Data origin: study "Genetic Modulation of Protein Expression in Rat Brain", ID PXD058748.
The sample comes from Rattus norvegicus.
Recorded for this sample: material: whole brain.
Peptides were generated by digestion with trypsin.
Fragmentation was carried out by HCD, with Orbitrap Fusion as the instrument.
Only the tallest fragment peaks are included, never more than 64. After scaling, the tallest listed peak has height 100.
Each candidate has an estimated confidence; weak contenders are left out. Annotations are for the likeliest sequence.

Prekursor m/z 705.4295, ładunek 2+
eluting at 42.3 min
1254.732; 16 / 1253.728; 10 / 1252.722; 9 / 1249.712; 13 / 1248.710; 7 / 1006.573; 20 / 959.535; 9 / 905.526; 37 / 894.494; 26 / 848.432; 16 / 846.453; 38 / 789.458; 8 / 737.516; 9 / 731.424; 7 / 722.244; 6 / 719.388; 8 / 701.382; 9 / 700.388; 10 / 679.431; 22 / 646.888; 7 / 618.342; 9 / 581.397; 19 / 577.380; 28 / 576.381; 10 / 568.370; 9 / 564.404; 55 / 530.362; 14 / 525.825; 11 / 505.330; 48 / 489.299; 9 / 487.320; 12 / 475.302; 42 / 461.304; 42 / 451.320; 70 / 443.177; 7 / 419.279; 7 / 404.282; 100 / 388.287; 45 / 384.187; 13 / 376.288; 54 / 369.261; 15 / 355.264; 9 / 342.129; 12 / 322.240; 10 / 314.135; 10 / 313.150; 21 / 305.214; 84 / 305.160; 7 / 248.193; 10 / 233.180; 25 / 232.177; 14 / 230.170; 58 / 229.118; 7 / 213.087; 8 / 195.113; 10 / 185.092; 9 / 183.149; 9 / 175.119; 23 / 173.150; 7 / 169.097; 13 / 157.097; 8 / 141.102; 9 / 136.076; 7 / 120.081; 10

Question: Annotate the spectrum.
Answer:
451.32: y1+ +K(tmtpro)
564.40: y2+ +L
679.43: y3+ +D
905.53: y5+ +PE
1006.57: y6+ +T
404.28: b1+ +(tmtpro)-V
505.33: b2+ +T
731.42: b4+ +PE
846.45: b5+ +D
959.54: b6+ +L
487.32: b2-H2O+
376.29: a1+
342.13: PED internal
443.18: TPED internal
305.21: intact tag

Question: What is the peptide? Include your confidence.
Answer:
1) (tmtpro)-VTPEDLK(tmtpro)	highly likely, 95%

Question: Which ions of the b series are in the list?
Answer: b1, b2, b4, b5 and b6.

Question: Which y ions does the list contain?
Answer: y1, y2, y3, y5 and y6.

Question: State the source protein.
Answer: Acetyl-CoA carboxylase 1 (Acaca, P11497), residues 156 to 162; number of other genes with the same peptide: 4.